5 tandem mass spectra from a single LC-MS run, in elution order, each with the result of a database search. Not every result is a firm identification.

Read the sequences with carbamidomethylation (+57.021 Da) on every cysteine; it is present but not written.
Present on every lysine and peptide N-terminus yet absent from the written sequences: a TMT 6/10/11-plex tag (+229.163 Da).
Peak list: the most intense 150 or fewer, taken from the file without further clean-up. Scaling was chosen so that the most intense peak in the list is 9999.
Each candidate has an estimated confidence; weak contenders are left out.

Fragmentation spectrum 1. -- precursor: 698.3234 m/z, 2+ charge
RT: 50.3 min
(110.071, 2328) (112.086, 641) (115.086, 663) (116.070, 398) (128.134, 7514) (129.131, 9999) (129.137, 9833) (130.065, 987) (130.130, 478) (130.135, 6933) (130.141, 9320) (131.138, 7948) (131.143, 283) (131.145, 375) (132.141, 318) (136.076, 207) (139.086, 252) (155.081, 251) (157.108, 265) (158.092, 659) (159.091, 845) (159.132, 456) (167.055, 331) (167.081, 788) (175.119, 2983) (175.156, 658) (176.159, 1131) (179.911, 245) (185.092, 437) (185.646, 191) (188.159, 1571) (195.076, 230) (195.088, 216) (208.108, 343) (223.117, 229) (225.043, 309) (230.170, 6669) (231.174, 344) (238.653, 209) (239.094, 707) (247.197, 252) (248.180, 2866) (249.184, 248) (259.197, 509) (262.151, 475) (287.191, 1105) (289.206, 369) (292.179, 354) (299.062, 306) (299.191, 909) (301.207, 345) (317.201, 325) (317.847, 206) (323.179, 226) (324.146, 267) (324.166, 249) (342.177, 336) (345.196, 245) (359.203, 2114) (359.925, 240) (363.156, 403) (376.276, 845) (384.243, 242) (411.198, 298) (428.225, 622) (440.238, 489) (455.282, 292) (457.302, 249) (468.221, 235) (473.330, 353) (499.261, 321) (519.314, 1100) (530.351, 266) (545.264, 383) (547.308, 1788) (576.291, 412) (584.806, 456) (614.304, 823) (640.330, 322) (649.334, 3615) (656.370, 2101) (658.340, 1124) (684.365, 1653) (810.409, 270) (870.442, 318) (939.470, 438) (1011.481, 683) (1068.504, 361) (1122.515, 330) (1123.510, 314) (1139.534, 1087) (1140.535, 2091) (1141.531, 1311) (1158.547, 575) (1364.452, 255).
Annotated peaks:
* 175.119 = y1 +R
* 262.151 = y2 +S
* 359.203 = y3 +P
* 287.191 = b1 +G
* 384.243 = b2 +P
* 547.308 = b3 +Y
* 684.365 = b4 +H
* 870.442 = b5 +W
* 157.108 = y1-H2O
* 158.092 = y1-NH3
* 342.177 = y3-NH3
* 428.225 = y4-H3PO4
* 614.304 = y5-H3PO4
* 1011.481 = y8-H3PO4
* 939.470 = b6-H3PO4
* 259.197 = a1
* 519.314 = a3
* 656.370 = a4
* 649.334 = p-H3PO4^2+
* 110.071 = imm(H)
* 112.086 = imm(R-NH3)
* 136.076 = imm(Y)
* 159.091 = imm(W)
* 230.170 = whole tag
* 128.134 = tag reporter
* 129.131 = tag reporter
* 129.137 = tag reporter
* 130.130 = tag reporter
* 130.135 = tag reporter
* 130.141 = tag reporter
* 131.138 = tag reporter
* 131.143 = tag reporter
* 131.145 = tag reporter
* 132.141 = tag reporter isotope
* 231.174 = whole tag isotope
First choice: GPYHWS(ph)PSR [99%]
Precursor mass error: -0.9 ppm
Matched intensity: 73%
Protein match: Midnolin (MIDN, Q504T8)
Precursor neutral mass: 1394.632 Da

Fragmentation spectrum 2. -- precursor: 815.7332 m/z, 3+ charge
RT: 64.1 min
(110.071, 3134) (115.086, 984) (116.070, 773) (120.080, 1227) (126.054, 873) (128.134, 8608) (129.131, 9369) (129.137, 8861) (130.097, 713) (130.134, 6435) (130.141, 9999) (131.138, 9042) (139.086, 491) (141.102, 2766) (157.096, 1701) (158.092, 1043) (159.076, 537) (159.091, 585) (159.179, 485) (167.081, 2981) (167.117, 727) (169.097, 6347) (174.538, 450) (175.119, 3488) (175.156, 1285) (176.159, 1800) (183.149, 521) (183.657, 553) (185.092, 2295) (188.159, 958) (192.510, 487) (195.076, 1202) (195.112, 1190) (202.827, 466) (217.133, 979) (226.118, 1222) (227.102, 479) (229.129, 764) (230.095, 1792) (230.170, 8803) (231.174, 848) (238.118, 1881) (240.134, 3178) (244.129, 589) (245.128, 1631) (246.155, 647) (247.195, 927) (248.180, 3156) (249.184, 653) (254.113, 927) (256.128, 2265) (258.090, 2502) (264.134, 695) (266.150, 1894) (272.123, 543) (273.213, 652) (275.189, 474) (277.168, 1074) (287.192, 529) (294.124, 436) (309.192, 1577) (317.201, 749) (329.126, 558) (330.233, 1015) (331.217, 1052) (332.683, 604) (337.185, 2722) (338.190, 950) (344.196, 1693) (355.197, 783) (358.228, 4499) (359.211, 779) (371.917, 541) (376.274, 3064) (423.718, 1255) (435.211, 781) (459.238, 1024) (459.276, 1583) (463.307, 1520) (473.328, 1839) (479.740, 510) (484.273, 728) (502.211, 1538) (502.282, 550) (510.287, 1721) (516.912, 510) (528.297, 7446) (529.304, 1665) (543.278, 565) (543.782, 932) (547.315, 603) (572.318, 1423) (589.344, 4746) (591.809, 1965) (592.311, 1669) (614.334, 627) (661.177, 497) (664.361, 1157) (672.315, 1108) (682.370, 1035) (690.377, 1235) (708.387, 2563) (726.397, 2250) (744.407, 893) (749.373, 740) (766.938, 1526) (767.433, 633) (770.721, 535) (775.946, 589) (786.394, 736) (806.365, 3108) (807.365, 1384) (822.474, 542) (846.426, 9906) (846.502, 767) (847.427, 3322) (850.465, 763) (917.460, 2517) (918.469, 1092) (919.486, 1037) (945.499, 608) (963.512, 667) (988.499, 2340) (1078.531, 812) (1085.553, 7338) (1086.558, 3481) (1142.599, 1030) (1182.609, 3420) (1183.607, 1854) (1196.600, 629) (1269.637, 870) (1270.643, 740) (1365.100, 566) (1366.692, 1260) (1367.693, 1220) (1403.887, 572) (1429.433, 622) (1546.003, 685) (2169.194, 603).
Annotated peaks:
* 175.119 = y1 +R
* 246.155 = y2 +A
* 589.344 = y5 +PFV
* 749.373 = y6 +C
* 846.426 = y7 +P
* 423.718 = y7^2+
* 917.460 = y8 +A
* 459.238 = y8^2+
* 988.499 = y9 +A
* 1085.553 = y10 +P
* 543.278 = y10^2+
* 1182.609 = y11 +P
* 591.809 = y11^2+
* 1269.637 = y12 +S
* 1366.692 = y13 +P
* 358.228 = b1 +Q
* 459.276 = b2 +T
* 158.092 = y1-NH3
* 229.129 = y2-NH3
* 572.318 = y5-NH3
* 528.297 = b3-H3PO4
* 726.397 = b5-H3PO4
* 806.365 = b5-H2O
* 330.233 = a1
* 238.118 = int PAS-H2O
* 240.134 = int PAA
* 254.113 = int SPS-H2O
* 256.128 = int PAS
* 266.150 = int PPA
* 272.123 = int SPS
* 329.126 = int APC
* 337.185 = int PPAA
* 344.196 = int PFV
* 502.211 = int PCPF
* 672.315 = int PCPFVA
* 120.080 = imm(F)
* 230.170 = whole tag
* 128.134 = tag reporter
* 129.131 = tag reporter
* 129.137 = tag reporter
* 130.134 = tag reporter
* 130.141 = tag reporter
* 131.138 = tag reporter
* 231.174 = whole tag isotope
* 338.190 = int PPAA isotope
* 529.304 = b3-H3PO4 isotope
* 592.311 = y11^2+ isotope
* 807.365 = b5-H2O isotope
* 847.427 = y7 isotope
* 918.469 = y8 isotope
* 1086.558 = y10 isotope
* 1183.607 = y11 isotope
* 1270.643 = y12 isotope
* 1367.693 = y13 isotope
First choice: QTS(ph)PTPASPSPPAAPCPFVAR [80%]; else QTSPTPAS(ph)PSPPAAPCPFVAR [20%]
Localization is not certain.
Protein match: Transmembrane protein 131 (TMEM131, Q92545)
Precursor neutral mass: 2444.178 Da

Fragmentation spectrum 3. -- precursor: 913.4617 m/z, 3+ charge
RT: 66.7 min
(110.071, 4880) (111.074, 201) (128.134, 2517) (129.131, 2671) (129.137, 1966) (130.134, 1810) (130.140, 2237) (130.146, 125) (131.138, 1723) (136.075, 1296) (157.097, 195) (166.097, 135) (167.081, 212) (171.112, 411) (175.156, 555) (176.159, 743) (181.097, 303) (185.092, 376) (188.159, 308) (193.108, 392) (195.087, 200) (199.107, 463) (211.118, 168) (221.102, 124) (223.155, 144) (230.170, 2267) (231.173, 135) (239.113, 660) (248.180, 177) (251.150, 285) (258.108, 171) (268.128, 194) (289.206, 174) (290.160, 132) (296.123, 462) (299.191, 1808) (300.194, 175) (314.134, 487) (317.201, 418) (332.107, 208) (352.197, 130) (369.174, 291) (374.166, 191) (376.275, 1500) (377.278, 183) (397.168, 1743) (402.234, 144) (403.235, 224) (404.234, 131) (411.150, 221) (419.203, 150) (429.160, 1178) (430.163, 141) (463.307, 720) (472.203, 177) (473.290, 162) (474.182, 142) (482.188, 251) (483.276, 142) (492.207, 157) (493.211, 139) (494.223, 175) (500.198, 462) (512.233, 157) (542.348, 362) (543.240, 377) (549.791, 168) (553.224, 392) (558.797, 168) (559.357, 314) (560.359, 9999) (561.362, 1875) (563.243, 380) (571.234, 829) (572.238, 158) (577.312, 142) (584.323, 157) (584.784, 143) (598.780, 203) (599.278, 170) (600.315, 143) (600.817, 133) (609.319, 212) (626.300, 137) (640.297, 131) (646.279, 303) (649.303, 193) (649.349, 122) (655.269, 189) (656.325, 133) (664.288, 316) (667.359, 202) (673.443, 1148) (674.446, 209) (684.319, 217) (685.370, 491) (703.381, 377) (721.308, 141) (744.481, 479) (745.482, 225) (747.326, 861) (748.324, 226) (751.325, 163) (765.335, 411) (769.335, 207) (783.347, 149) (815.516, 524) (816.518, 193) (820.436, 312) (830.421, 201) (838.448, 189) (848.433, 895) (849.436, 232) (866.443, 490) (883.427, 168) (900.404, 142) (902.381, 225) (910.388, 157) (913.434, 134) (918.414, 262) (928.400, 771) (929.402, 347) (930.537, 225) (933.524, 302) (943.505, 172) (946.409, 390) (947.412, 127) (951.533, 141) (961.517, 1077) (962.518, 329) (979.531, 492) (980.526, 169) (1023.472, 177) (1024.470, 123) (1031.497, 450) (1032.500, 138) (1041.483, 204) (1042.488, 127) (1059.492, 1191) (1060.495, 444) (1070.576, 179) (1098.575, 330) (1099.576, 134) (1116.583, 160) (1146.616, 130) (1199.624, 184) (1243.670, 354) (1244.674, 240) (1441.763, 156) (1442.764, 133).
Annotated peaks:
* 376.275 = y1 +K
* 463.307 = y2 +S
* 560.359 = y3 +P
* 673.443 = y4 +I
* 744.481 = y5 +A
* 815.516 = y6 +A
* 930.537 = y7 +D
* 1146.616 = y9 +SE
* 1243.670 = y10 +P
* 1441.763 = y12 +PT
* 397.168 = b1 +S(ph)
* 494.223 = b2 +P
* 783.347 = b5 +STT
* 946.409 = b6 +Y
* 1059.492 = b7 +L
* 598.780 = b8^2+ +H
* 649.303 = b9^2+ +T
* 223.155 = y2-H2O^2+
* 542.348 = y3-H2O
* 483.276 = b3-H3PO4
* 563.243 = b3-H2O
* 584.323 = b4-H3PO4
* 664.288 = b4-H2O
* 685.370 = b5-H3PO4
* 765.335 = b5-H2O
* 848.433 = b6-H3PO4
* 928.400 = b6-H2O
* 961.517 = b7-H3PO4
* 1041.483 = b7-H2O
* 1098.575 = b8-H3PO4
* 549.791 = b8-H3PO4^2+
* 1199.624 = b9-H3PO4
* 600.315 = b9-H3PO4^2+
* 640.297 = b9-H2O^2+
* 369.174 = a1
* 918.414 = a6
* 1031.497 = a7
* 157.097 = int PS-CO
* 167.081 = int PS-H2O
* 171.112 = int TP-CO
* 181.097 = int TP-H2O
* 185.092 = int PS
* 199.107 = int TP
* 211.118 = int HT-CO
* 221.102 = int HT-H2O
* 239.113 = int HT
* 251.150 = int LH
* 258.108 = int DAA
* 296.123 = int PSE-H2O
* 314.134 = int PSE
* 332.107 = int SED
* 352.197 = int LHT
* 429.160 = int PSED
* 500.198 = int PSEDA
* 512.233 = int PTPSE
* 571.234 = int PSEDAA
* 110.071 = imm(H)
* 136.075 = imm(Y)
* 230.170 = whole tag
* 128.134 = tag reporter
* 129.131 = tag reporter
* 129.137 = tag reporter
* 130.134 = tag reporter
* 130.140 = tag reporter
* 130.146 = tag reporter
* 131.138 = tag reporter
* 111.074 = imm(H) isotope
* 231.173 = whole tag isotope
* 377.278 = y1 isotope
* 430.163 = int PSED isotope
* 561.362 = y3 isotope
* 572.238 = int PSEDAA isotope
* 599.278 = b8^2+ isotope
* 600.817 = b9-H3PO4^2+ isotope
* 674.446 = y4 isotope
* 745.482 = y5 isotope
* 816.518 = y6 isotope
* 849.436 = b6-H3PO4 isotope
* 929.402 = b6-H2O isotope
* 947.412 = b6 isotope
* 962.518 = b7-H3PO4 isotope
* 1032.500 = a7 isotope
* 1042.488 = b7-H2O isotope
* 1060.495 = b7 isotope
* 1099.576 = b8-H3PO4 isotope
* 1244.674 = y10 isotope
* 1442.764 = y12 isotope
First choice: S(ph)PSTTYLHTPTPSEDAAIPSK [98%]
Precursor mass error: +0.6 ppm
Matched intensity: 79%
Protein match: Chromatin assembly factor 1 subunit A (CHAF1A, Q13111)
Precursor neutral mass: 2737.363 Da

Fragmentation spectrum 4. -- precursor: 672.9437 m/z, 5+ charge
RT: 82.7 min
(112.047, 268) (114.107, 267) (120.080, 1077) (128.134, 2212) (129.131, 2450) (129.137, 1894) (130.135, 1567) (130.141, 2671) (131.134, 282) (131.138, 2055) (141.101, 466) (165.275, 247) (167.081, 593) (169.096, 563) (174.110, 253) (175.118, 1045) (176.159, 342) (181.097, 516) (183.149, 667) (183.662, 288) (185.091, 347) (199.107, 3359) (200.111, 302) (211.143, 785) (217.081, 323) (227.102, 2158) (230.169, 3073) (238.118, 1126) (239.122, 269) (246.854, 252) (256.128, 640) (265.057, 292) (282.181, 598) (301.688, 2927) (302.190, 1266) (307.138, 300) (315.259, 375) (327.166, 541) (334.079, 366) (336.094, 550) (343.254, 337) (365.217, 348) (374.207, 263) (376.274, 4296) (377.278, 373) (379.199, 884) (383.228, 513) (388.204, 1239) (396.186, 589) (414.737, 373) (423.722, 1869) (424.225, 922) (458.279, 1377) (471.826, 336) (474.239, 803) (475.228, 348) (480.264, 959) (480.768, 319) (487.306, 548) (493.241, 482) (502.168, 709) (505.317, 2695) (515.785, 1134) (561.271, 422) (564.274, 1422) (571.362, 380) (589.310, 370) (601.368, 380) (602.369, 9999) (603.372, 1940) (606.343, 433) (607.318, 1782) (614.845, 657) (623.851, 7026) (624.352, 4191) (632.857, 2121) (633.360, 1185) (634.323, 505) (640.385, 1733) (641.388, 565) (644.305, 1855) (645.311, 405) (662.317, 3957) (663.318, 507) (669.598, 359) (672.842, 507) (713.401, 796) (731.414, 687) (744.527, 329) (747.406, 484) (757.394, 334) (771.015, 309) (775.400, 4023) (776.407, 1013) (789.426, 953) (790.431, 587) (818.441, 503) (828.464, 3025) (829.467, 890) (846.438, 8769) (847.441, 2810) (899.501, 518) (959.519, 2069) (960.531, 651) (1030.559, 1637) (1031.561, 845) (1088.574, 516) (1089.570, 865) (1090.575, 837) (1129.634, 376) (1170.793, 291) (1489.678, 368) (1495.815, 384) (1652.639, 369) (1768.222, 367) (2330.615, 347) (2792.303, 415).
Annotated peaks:
* 376.274 = y1 +K
* 505.317 = y2 +E
* 602.369 = y3 +P
* 301.688 = y3^2+
* 731.414 = y4 +E
* 828.464 = y5 +P
* 414.737 = y5^2+
* 899.501 = y6 +A
* 474.239 = b2 +ED
* 561.271 = b3 +S
* 662.317 = b4 +T
* 775.400 = b5 +L
* 846.438 = b6 +A
* 959.519 = b7 +L
* 1030.559 = b8 +A
* 1129.634 = b9 +V
* 487.306 = y2-H2O
* 713.401 = y4-H2O
* 644.305 = b4-H2O
* 757.394 = b5-H2O
* 634.323 = a4
* 747.406 = a5
* 818.441 = a6
* 141.101 = int PA-CO
* 167.081 = int SP-H2O
* 169.096 = int PA
* 181.097 = int TP-H2O
* 183.149 = int PL-CO
* 185.091 = int SP
* 199.107 = int TP
* 211.143 = int PL
* 217.081 = int SE
* 227.102 = int PE
* 238.118 = int PAS-H2O
* 256.128 = int PAS
* 265.057 = int S(ph)P
* 282.181 = int PLA
* 327.166 = int PSAA
* 383.228 = int PLAT
* 230.169 = whole tag
* 128.134 = tag reporter
* 129.131 = tag reporter
* 129.137 = tag reporter
* 130.135 = tag reporter
* 130.141 = tag reporter
* 131.134 = tag reporter
* 131.138 = tag reporter
* 200.111 = int TP isotope
* 239.122 = int PAS-H2O isotope
* 302.190 = y3^2+ isotope
* 377.278 = y1 isotope
* 603.372 = y3 isotope
* 645.311 = b4-H2O isotope
* 663.318 = b4 isotope
* 776.407 = b5 isotope
* 829.467 = y5 isotope
* 847.441 = b6 isotope
* 960.531 = b7 isotope
* 1031.561 = b8 isotope
First choice: EDSTLALAVGSES(ph)PLATPASPSAAPEPEK [45%]; else EDSTLALAVGSESPLAT(ph)PASPSAAPEPEK [20%]; else EDSTLALAVGS(ph)ESPLATPASPSAAPEPEK [20%]; else EDSTLALAVGSESPLATPAS(ph)PSAAPEPEK [15%]
Localization is not certain.
Protein match: Uncharacterized protein KIAA1671 (KIAA1671, Q9BY89)
Precursor neutral mass: 3359.682 Da

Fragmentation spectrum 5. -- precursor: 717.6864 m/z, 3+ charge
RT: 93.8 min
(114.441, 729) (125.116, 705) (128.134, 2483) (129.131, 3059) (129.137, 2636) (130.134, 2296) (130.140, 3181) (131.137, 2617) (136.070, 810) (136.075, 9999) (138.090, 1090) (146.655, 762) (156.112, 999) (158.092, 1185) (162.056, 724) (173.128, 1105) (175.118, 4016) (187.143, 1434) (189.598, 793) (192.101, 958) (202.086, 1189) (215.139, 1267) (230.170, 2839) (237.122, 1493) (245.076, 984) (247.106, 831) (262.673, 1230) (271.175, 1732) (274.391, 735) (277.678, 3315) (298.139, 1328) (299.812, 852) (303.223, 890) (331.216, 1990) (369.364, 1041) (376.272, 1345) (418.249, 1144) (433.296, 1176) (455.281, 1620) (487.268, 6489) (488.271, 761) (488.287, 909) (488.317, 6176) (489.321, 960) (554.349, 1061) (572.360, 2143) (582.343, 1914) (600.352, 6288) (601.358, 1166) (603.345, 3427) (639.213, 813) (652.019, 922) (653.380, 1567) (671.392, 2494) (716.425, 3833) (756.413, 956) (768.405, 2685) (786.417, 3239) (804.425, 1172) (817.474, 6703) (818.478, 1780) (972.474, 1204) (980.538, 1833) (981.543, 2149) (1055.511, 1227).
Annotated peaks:
* 175.118 = y1 +R
* 488.317 = y4 +SIL
* 603.345 = y5 +D
* 817.474 = y7 +TL
* 980.538 = y8 +Y
* 331.216 = b1 +T
* 418.249 = b2 +S
* 158.092 = y1-NH3
* 271.175 = y2-NH3
* 487.268 = b3-H3PO4
* 600.352 = b4-H3PO4
* 671.392 = b5-H3PO4
* 786.417 = b6-H3PO4
* 972.474 = b8-H3PO4
* 303.223 = a1
* 187.143 = int TL-CO
* 215.139 = int TL
* 245.076 = int DE
* 136.075 = imm(Y)
* 230.170 = whole tag
* 128.134 = tag reporter
* 129.131 = tag reporter
* 129.137 = tag reporter
* 130.134 = tag reporter
* 130.140 = tag reporter
* 131.137 = tag reporter
* 488.271 = b3-H3PO4 isotope
* 489.321 = y4 isotope
* 601.358 = b4-H3PO4 isotope
* 818.478 = y7 isotope
* 981.543 = y8 isotope
First choice: TSS(ph)IADEGTYTLDSILR [95%]
Precursor mass error: +1.2 ppm
Matched intensity: 67%
Protein match: Unconventional myosin-Va (MYO5A, Q9Y4I1)
Precursor neutral mass: 2150.037 Da

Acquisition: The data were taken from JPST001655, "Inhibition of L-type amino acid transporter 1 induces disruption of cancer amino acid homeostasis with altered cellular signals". Biological source: Homo sapiens. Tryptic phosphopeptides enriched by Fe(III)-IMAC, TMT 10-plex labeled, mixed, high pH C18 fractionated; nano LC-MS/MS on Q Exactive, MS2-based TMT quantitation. Conditions of this sample: material: biliary tract cancer cells; strain: KKU-100; time: 30 min; extract: Fe(III)-IMAC phosphopeptide enrichment. The enzyme used for digestion was trypsin. The instrument in this experiment was Q Exactive.